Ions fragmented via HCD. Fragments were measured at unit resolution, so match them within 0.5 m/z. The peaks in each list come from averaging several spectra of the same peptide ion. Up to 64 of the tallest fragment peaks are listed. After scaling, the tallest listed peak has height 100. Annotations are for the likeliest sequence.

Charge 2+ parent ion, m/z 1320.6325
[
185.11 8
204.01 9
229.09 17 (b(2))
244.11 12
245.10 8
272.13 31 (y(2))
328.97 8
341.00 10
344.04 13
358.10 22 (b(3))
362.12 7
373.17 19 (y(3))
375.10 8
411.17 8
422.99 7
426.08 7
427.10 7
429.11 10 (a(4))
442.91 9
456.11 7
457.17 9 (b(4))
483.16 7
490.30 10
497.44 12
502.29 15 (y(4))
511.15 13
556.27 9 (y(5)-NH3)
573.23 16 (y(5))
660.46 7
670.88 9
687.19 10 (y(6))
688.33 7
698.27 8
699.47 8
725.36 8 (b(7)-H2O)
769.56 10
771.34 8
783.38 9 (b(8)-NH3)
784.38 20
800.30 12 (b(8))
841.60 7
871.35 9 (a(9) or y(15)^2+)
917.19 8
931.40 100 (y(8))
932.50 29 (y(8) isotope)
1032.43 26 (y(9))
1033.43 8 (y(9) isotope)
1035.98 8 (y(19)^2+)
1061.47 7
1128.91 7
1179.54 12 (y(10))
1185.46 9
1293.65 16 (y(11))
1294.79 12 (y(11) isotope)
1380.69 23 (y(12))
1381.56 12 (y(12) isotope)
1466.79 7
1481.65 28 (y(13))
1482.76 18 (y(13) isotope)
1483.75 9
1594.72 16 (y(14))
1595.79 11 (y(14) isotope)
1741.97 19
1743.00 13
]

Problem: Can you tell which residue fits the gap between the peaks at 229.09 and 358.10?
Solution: A difference of 129.01 is observed; it matches glutamate (E), residue mass 129.04.

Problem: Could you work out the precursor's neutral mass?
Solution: Applying (m/z − 1.00728) × 2 yields 2639.250 Da.

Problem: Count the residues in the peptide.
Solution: 24 residues.

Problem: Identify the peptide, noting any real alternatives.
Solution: LDEVNGDGVFLTSNFTPFNAETPR (confidence 0.99)

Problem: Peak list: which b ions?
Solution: b2, b3, b4 and b8.